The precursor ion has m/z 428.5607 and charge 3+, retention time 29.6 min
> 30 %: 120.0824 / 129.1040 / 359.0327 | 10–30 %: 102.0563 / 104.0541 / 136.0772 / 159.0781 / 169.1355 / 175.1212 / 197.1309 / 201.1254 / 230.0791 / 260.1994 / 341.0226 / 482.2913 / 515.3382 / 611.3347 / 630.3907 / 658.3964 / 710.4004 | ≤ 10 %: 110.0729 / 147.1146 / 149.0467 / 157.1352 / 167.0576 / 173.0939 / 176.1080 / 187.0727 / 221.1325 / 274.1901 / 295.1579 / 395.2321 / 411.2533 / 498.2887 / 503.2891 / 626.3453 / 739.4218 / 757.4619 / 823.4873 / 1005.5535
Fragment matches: 175.1212 [y1 +R], 411.2533 [y3 +VH], 498.2887 [y4 +S], 626.3453 [y5 +Q], 739.4218 [y6 +L], 187.0727 [b2 +DA], 295.1579 [y2-NH3], 159.0781 [a2], 110.0729 [imm H], 120.0824 [imm F]
Likeliest peptide: DANPFLQSVHR
Estimated confidence: strong
Modifications: none
Chemical formula: C56H86N18O17
Calculated monoisotopic mass: 1282.6418 Da
Matched intensity: 22%
Bonds covered: 6 of 10
Residues the ladder does not order: D1-A2, N3-F5, V9-H10

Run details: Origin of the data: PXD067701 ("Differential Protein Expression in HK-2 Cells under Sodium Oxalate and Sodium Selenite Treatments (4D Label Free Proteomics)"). This sample is of Homo sapiens origin. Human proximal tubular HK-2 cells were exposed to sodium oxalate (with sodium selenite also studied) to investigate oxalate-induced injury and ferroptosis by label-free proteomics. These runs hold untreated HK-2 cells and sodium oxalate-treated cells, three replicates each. Recorded for this sample: strain: HK-2; material: cells; treatment: sodium oxalate. Cleavage enzyme: trypsin. Peptides were fragmented with HCD and the spectra were recorded on Q Exactive.